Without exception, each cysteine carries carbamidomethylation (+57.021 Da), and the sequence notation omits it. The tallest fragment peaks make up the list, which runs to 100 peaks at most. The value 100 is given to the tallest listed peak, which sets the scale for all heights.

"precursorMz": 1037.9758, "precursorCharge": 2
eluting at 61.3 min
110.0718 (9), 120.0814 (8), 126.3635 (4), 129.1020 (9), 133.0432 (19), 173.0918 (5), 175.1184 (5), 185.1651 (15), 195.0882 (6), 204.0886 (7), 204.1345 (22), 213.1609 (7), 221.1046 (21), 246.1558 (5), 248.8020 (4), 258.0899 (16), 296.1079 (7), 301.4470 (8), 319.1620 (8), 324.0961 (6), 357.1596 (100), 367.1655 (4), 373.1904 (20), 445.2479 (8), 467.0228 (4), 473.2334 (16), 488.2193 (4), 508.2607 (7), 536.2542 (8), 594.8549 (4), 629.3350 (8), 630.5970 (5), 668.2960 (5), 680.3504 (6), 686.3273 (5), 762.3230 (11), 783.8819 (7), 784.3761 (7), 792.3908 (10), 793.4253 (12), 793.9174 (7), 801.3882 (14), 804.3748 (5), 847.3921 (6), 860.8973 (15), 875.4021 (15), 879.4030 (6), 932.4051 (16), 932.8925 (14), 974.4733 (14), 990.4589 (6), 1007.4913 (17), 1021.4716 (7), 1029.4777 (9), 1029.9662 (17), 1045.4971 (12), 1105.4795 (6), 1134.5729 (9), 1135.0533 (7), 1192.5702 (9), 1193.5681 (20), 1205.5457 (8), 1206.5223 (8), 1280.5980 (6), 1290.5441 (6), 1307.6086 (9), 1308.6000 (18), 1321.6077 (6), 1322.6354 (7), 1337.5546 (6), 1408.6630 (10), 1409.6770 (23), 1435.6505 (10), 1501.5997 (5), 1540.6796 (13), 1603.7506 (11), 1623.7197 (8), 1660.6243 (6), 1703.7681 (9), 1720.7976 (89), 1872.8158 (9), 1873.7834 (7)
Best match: LVCYMTNWSQYRPGN[Deamidated]GK (prob. 0.95)
Modified residues: deamidation on N15
Mass error: -1.5 ppm
Bond coverage: 12 of 16
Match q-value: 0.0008
Protein: chitinase (chia.1, Q7ZVF1)
Protein positions: 24-40
Measured neutral mass: 2073.937 Da
Order not shown by the fragments: L1-V2, S9-Q10, P13-G14, G16-K17
What each peak is: y2 = 204.1345, b3 = 373.1904, y10 = 1193.5681, imm. C(cam) = 133.0432, y9 = 1007.4913, y5 = 473.2334, a2 = 185.1651, y12 = 1408.6630, y7 = 792.3908, y11 = 1307.6086, p-NH3 2+ = 1029.4777, y1-H2O = 129.1020, y6 = 629.3350, b4 = 536.2542, y3 = 319.1620, b2 = 213.1609, a4 = 508.2607, y9-NH3 = 990.4589

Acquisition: Species of origin: Danio rerio. Recorded for this sample: material: gastrointestinal tract. The proteins underwent trypsin digestion. Data were collected with HCD fragmentation on Q Exactive HF.